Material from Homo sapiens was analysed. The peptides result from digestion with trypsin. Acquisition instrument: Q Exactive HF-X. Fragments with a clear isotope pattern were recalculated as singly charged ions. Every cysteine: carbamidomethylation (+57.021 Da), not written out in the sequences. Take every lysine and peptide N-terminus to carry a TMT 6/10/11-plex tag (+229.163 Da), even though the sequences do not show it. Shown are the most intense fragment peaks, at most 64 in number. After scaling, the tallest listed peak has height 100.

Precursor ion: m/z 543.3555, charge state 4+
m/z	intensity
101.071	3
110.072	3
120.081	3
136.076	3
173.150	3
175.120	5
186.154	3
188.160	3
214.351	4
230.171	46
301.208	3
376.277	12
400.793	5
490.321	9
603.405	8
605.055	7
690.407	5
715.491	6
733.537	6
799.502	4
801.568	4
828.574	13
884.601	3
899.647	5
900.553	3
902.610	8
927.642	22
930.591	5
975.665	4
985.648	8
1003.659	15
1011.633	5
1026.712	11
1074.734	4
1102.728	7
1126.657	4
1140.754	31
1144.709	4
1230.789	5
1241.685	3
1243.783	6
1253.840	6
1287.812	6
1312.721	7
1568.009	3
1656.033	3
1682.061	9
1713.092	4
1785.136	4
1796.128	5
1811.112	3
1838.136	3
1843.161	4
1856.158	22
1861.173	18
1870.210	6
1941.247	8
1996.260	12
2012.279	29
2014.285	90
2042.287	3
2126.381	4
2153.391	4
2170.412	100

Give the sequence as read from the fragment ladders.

The precursor has m/z 543.3555 and charge 4+, which gives a neutral mass of 2169.393 Da.

The y-ion series, read from the C-terminus, with a start of 19.018 (water plus a proton):
y1 376.277: +357.259 = K(+229.16)
y2 490.321: +114.044 = N
y3 603.405: +113.084 = L/I
y ion 1144.709: +541.304 = a gap (residues unknown)
y ion 1243.783: +99.074 = V
y ion 1870.210: +626.427 = a gap (residues unknown)
Mass difference, last y ion to MH+: 300.19 = A with the terminal +229.16

b series | from N-terminus | start H+ (1.007):
b1 301.208: +300.201 = A with the terminal +229.16
b3 715.491: +414.283 = a gap that may be G + K(+229.16) (this step gives no order)
b4 828.574: +113.083 = L/I
b5 927.642: +99.068 = V
b6 1026.712: +99.070 = V
b7 1140.754: +114.042 = N
b8 1253.840: +113.086 = L/I
b ion 1568.009: +314.169 = a gap (residues unknown)
Last b ion to whole peptide (MH+, less water): 584.38 = a gap (residues unknown)

The steps fix A<gap 414.283>LVVNL<gap 314.169>LNK, where a mass stands for residues that they leave open. Mass does not tell L from I, so L stands for either.

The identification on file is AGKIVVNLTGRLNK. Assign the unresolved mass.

414.283 = GK[TMT6plex] (calculated 414.279)
314.169 = TGR (calculated 314.170)
The peptide's calculated mass is 2169.393 Da.

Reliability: 99%
Explained peaks: p at 2170.412 | whole tag at 230.171 | b7 at 1140.754 | b5 at 927.642 | b4 at 828.574 | y1 at 376.277 | b6 at 1026.712 | y2 at 490.321 | y3 at 603.405 | b3 at 715.491 | y13 at 1870.210 | y9 at 1243.783 | b8 at 1253.840 | a5 at 899.647 | y5-17 at 799.502 | y8 at 1144.709 | b11 at 1568.009 | y6-17 at 900.553 | b1 at 301.208